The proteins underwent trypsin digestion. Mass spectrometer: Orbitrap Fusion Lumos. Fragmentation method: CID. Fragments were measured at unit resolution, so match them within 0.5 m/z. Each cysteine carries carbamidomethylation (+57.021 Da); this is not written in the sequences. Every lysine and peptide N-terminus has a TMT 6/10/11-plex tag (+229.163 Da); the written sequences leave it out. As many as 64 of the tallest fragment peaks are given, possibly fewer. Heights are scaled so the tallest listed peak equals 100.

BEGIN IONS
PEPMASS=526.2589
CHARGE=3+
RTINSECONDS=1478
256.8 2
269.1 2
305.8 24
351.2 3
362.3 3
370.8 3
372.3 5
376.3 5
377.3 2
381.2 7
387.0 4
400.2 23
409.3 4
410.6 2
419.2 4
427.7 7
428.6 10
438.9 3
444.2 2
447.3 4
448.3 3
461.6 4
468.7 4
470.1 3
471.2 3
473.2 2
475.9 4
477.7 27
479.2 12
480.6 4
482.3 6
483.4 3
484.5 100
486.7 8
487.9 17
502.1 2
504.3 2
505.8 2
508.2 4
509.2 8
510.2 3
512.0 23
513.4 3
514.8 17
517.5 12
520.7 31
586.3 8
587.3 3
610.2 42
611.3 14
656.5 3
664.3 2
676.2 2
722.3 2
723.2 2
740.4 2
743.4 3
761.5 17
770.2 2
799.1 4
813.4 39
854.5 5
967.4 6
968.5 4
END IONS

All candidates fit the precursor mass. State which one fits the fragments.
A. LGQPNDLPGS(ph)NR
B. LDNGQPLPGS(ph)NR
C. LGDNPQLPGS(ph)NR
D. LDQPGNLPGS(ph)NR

Selected: D, LDQPGNLPGS(ph)NR. Matching b and y ions: 10 for A, 9 for B, 9 for C and 12 for D.

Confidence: 99%
Peak assignments: 305.8 -> y5 2+ | 484.5 -> b7 2+ | 586.3 -> b3 | 587.3 -> b3 13C | 610.2 -> y5 | 611.3 -> y5 13C | 740.4 -> b5 | 854.5 -> b6 | 967.4 -> b7 | 968.5 -> b7 13C